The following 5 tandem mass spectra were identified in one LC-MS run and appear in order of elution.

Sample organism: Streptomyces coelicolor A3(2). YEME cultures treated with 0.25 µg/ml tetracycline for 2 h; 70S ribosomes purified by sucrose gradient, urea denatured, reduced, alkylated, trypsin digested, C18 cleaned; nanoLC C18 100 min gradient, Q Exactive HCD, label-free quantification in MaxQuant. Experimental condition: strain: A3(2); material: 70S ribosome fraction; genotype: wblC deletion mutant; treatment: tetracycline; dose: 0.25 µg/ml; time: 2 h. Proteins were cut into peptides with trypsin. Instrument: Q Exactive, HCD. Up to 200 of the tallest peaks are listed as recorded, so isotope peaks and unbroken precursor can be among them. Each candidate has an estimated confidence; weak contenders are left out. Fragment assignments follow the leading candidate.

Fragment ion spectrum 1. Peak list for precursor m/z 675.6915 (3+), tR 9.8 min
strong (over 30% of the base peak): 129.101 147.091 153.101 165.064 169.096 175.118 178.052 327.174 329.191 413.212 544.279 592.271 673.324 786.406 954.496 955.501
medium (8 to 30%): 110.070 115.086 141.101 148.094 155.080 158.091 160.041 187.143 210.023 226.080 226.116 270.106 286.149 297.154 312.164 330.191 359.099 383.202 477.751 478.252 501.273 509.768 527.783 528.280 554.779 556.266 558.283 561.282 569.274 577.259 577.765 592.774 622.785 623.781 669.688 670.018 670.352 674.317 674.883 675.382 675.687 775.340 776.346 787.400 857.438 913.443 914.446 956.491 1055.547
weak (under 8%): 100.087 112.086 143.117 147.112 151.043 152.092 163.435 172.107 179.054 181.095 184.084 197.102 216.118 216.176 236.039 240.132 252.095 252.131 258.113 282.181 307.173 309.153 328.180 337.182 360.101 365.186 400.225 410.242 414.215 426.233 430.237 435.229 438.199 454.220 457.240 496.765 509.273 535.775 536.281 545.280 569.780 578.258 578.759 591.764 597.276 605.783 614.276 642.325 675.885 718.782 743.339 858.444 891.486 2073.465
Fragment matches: Imm-R-NH3 (112.086) | y2^2 (152.092) | y1-NH3 (158.091) | y1 (175.118) | b2-H2O (226.080) | PAL internal (282.181) | y2-NH3 (286.149) | y3-NH3 (383.202) | y3 (400.225) | b7-NH3^2 (413.212) | b4-NH3 (454.220) | y9^2 (477.751) | y9^2 isotope (478.252) | b9-NH3^2 (527.783) | y10^2 (528.280) | y5 (544.279) | y5 isotope (545.280) | prec-H2O^3 (669.688) | prec-NH3^3 (670.018) | prec-NH3^3 isotope (670.352) | y6 (673.324) | y7 (786.406) | y8 (857.438) | y8 isotope (858.444) | y16^2 (891.486) | y9 (954.496) | y9 isotope (955.501) | y10 (1055.547)
Candidates: {"QDKVEKNKTPALEGSPQR": "99%"}
Precursor mass error: -6.1 ppm; Intensity explained: 33%; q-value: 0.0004; Residues whose order the peaks leave open: Q1-D2, K3-K8, G14-S15

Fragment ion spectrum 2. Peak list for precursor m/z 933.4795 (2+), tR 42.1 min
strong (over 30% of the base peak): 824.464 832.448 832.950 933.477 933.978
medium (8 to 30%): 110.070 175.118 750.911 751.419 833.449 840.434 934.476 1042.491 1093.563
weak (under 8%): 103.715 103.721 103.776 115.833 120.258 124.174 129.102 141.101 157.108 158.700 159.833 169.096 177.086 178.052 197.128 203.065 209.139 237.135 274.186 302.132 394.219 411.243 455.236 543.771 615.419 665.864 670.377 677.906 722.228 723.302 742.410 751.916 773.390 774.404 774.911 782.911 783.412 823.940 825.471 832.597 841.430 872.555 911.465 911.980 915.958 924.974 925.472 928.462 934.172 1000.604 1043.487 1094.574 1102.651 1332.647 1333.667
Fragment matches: Imm-H (110.070) | PA-CO internal (141.101) | y1-H2O (157.108) | PA internal (169.096) | y1 (175.118) | VP internal (197.128) | b2 (203.065) | VH-CO internal (209.139) | VH internal (237.135) | y2 (274.186) | b3 (302.132) | y3-NH3 (394.219) | y3 (411.243) | b7 (773.390) | y14-NH3^2 (774.404) | y14-NH3^2 isotope (774.911) | y14^2 (782.911) | y14^2 isotope (783.412) | y15-NH3^2 (823.940) | y7 (824.464) | y7 isotope (825.471) | y15^2 (832.448) | y15^2 isotope (832.950) | y15^2 2nd isotope (833.449) | prec-NH3^2 (924.974) | prec-NH3^2 isotope (925.472) | prec^2 (933.477) | prec^2 isotope (933.978) | prec^2 2nd isotope (934.476) | b10 (1042.491) | b10 isotope (1043.487) | y10 (1093.563) | y10 isotope (1094.574)
Candidates: {"SDVPAFRPGDTVNVHVR": "90%"}
Precursor mass error: -5.3 ppm; Intensity explained: 82%; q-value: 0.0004; Residues whose order the peaks leave open: S1-D2, P4-R7, P8-D10, T11-V14

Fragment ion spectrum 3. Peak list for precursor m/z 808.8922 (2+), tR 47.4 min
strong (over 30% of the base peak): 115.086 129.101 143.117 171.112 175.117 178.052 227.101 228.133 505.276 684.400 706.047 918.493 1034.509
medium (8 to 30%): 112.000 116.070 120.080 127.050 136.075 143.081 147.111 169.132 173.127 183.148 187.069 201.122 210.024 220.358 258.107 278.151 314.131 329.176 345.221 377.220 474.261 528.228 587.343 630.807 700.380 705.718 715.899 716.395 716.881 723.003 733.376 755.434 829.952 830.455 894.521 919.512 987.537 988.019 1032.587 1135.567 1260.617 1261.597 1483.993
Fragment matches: y1-H2O (129.101) | a2 (143.117) | y1 (147.111) | b2 (171.112) | b3 (228.133) | y2 (278.151) | PES internal (314.131) | y3 (377.220) | y5 (505.276) | PESVD internal (528.228) | y12^2 (630.807) | y7 (733.376) | y10 (1034.509) | y12 (1260.617)
Candidates: {"AVGEPESVDIDGAVMK": "99%"}
Precursor mass error: -4.0 ppm; Intensity explained: 38%; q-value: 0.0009; Residues whose order the peaks leave open: A1-V2, P5-E6, S7-D9, I10-D11, G12-A13

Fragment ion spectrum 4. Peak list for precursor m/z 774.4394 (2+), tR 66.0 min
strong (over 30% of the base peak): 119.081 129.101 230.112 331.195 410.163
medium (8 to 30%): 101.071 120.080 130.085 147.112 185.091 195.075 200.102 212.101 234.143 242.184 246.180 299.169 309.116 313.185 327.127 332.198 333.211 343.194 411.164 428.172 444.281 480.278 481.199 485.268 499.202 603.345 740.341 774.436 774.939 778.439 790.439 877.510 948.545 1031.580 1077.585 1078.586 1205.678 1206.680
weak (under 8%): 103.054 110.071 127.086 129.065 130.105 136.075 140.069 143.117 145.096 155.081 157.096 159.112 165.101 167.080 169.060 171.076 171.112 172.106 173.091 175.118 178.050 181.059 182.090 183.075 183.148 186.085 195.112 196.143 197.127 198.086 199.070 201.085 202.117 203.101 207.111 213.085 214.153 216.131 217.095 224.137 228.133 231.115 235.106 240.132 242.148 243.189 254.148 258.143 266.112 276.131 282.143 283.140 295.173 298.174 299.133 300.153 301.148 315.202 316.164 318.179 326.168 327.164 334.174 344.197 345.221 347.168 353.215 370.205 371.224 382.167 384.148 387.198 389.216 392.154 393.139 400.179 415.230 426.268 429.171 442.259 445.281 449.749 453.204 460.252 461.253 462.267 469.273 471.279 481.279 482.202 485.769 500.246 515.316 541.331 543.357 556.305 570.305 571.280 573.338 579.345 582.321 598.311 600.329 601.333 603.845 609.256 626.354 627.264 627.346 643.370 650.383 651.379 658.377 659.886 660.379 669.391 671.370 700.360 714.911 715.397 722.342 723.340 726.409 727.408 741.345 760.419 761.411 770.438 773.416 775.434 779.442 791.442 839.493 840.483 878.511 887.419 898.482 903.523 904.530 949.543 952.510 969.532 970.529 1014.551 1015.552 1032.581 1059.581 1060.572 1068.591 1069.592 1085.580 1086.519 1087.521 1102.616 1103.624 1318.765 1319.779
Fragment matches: Imm-Q (101.071) | Imm-F (120.080) | y1-H2O (129.101) | y1-NH3 (130.085) | y1-H2O isotope (130.105) | y1 (147.112) | a2 (202.117) | b2-H2O (212.101) | b2-NH3 (213.085) | b2 (230.112) | b2 isotope (231.115) | y2 (246.180) | EAV-H2O internal (282.143) | AVQ internal (299.169) | EAV internal (300.153) | a3 (315.202) | VFS-H2O internal (316.164) | AVF internal (318.179) | b3-NH3 (326.168) | y3 (333.211) | VFS internal (334.174) | b3 (343.194) | b3 isotope (344.197) | IKE-H2O internal (353.215) | AVQA internal (370.205) | IKE internal (371.224) | b8^2 (449.749) | y4-H2O (462.267) | y4 (480.278) | y4 isotope (481.279) | b9^2 (485.268) | b9^2 isotope (485.769) | y5 (579.345) | b5-H2O (582.321) | b5 (600.329) | b5 isotope (601.333) | y11^2 (603.345) | y11^2 isotope (603.845) | a6 (643.370) | y6 (650.383) | y12^2 (659.886) | b6 (671.370) | y13-H2O^2 (714.911) | y13-NH3^2 (715.397) | y7-NH3 (761.411) | b7 (770.438) | prec^2 (774.436) | prec^2 isotope (774.939) | prec^2 2nd isotope (775.434) | y7 (778.439) | y7 isotope (779.442) | y8 (877.510) | y8 isotope (878.511) | b8 (898.482) | y9 (948.545) | y9 isotope (949.543) | b9-NH3 (952.510) | b9 (969.532) | b9 isotope (970.529) | y10-H2O (1059.581) | y10-NH3 (1060.572) | b10 (1068.591) | b10 isotope (1069.592) | y10 (1077.585) | y10 isotope (1078.586) | y11 (1205.678) | y11 isotope (1206.680) | y12 (1318.765) | y12 isotope (1319.779)
Candidates: {"TQIKEAVQAVFSVK": "99%"}
Precursor mass error: -4.9 ppm; Intensity explained: 48%; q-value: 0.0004; Residues whose order the peaks leave open: T1-Q2

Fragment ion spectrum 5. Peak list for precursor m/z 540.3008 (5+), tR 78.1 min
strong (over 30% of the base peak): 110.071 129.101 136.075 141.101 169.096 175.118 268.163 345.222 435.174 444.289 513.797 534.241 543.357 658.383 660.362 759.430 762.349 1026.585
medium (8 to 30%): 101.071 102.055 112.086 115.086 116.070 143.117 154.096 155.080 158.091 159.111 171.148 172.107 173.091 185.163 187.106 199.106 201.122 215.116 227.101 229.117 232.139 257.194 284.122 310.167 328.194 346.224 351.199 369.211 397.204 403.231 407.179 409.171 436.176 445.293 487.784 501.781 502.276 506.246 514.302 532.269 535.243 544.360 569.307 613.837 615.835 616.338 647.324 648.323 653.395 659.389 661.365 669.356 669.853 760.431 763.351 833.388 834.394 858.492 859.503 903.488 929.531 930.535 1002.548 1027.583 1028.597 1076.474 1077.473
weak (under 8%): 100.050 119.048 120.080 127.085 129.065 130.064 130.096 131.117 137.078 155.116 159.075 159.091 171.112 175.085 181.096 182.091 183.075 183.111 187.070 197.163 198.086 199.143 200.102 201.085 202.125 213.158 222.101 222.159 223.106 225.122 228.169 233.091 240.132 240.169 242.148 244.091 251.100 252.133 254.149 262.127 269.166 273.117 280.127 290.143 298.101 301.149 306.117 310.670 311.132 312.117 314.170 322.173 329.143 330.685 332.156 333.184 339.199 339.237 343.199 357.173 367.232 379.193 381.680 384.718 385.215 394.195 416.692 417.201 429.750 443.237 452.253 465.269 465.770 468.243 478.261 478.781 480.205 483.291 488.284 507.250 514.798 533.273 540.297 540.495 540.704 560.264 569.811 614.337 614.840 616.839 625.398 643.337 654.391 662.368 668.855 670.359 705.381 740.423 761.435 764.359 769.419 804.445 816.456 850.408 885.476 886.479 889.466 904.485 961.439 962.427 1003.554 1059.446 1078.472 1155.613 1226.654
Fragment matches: Imm-Q (101.071) | Imm-E (102.055) | Imm-R-NH3 (112.086) | b2^2 (129.101) | Imm-Y (136.075) | Imm-Y isotope (137.078) | y1-NH3 (158.091) | y1 (175.118) | b2-NH3 (240.169) | b4^2 (242.148) | b2 (257.194) | PAV internal (268.163) | PAV internal isotope (269.166) | y2-NH3 (273.117) | PEG internal (284.122) | y2 (290.143) | QAE-H2O internal (311.132) | y5-NH3^2 (322.173) | QAE internal (329.143) | y5^2 (330.685) | DLQ internal (357.173) | PAVV internal (367.232) | y3-H2O (385.215) | PEGI internal (397.204) | y3 (403.231) | y7^2 (429.750) | b8-H2O^2 (443.237) | y8^2 (465.269) | y8^2 isotope (465.770) | b4 (483.291) | b9^2 (501.781) | y9^2 (513.797) | y9^2 isotope (514.302) | y4 (532.269) | y4 isotope (533.273) | prec^5 (540.297) | prec^5 isotope (540.495) | PEGIY internal (560.264) | y10-H2O^2 (569.307) | y10-H2O^2 isotope (569.811) | y11^2 (613.837) | y11^2 isotope (614.337) | y11^2 2nd isotope (614.840) | b11^2 (615.835) | b11^2 isotope (616.338) | b11^2 2nd isotope (616.839) | a6 (625.398) | y5-NH3 (643.337) | b6 (653.395) | y5 (660.362) | y5 isotope (661.365) | y5 2nd isotope (662.368) | y12-H2O^2 (668.855) | y12-NH3^2 (669.356) | y12-NH3^2 isotope (669.853) | y12-NH3^2 2nd isotope (670.359) | y6 (759.430) | y6 isotope (760.431) | y6 2nd isotope (761.435) | b7 (816.456) | y7 (858.492) | y7 isotope (859.503) | b8-H2O (885.476) | b8-H2O isotope (886.479) | b8 (903.488) | b8 isotope (904.485) | y8 (929.531) | y8 isotope (930.535) | b9 (1002.548) | b9 isotope (1003.554) | y9 (1026.585) | y9 isotope (1027.583) | y11 (1226.654)
Candidates: {"KKPEGIYSVIDLQAEPAVVKELDR": "99%"}
Precursor mass error: -2.7 ppm; Intensity explained: 41%; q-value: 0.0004; Residues whose order the peaks leave open: P3-E4, G5-I6, I10-D11, L12-Q13, A14-E15